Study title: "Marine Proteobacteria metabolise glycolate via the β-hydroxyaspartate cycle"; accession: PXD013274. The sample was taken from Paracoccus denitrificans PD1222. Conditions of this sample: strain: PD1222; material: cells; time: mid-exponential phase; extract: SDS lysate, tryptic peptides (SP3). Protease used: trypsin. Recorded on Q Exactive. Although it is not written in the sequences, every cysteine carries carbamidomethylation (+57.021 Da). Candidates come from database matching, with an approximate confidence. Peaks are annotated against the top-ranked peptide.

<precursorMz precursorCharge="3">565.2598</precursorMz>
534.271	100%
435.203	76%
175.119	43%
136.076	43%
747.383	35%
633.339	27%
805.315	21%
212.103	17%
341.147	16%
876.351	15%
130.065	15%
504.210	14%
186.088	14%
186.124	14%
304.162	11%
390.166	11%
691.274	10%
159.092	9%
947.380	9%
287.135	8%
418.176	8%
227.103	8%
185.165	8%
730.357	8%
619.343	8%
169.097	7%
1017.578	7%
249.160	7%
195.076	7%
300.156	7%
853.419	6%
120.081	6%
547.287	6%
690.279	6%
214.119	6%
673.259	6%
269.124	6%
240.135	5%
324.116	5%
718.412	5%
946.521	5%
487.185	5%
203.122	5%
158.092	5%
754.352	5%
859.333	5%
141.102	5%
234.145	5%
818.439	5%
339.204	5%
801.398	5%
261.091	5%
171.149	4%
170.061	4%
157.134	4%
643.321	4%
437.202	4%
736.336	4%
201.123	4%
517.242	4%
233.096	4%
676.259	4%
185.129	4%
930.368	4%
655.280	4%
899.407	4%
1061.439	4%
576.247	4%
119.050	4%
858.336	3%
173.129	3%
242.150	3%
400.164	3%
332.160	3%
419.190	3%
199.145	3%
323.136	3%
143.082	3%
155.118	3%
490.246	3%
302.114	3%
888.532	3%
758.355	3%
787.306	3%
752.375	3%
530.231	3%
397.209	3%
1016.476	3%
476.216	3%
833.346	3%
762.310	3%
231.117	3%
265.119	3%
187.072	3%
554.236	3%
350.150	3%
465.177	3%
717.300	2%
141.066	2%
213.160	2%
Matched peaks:
* 175.119 = y1 +R
* 304.162 = y2 +E
* 435.203 = y3 +M
* 534.271 = y4 +V
* 633.339 = y5 +V
* 747.383 = y6 +N
* 212.103 = b2 +NP
* 341.147 = b3 +E
* 504.210 = b4 +Y
* 805.315 = b6 +WD
* 876.351 = b7 +A
* 1061.439 = b9 +AN
* 158.092 = y1-NH3
* 287.135 = y2-NH3
* 418.176 = y3-NH3
* 517.242 = y4-NH3
* 730.357 = y6-NH3
* 801.398 = y7-NH3
* 195.076 = b2-NH3
* 323.136 = b3-H2O
* 324.116 = b3-NH3
* 487.185 = b4-NH3
* 673.259 = b5-NH3
* 787.306 = b6-H2O
* 858.336 = b7-H2O
* 859.333 = b7-NH3
* 930.368 = b8-NH3
* 476.216 = a4
* 143.082 = internal-AA
* 171.149 = internal-VV-CO
* 186.088 = internal-AN
* 186.124 = internal-NV-CO
* 187.072 = internal-DA
* 199.145 = internal-VV
* 203.122 = internal-VM-CO
* 214.119 = internal-NV
* 227.103 = internal-PE
* 231.117 = internal-VM
* 233.096 = internal-ME-CO
* 261.091 = internal-ME
* 302.114 = internal-WD
* 350.150 = internal-YW
* 390.166 = internal-PEY
* 465.177 = internal-YWD
* 576.247 = internal-PEYW
* 691.274 = internal-PEYWD
* 762.310 = internal-PEYWDA
* 136.076 = imm. Y
* 159.092 = imm. W
Best candidate: NPEYWDAANVVMER
Conf.: 0.99
Not ruled out: none
Elemental formula: C74H108N20O24S; Mass error: +0.6 ppm; Cleavages seen: 11 of 13; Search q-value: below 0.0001; Observed mass: 1692.758 Da; Order not fixed by the main ion series: N1-P2, W5-D6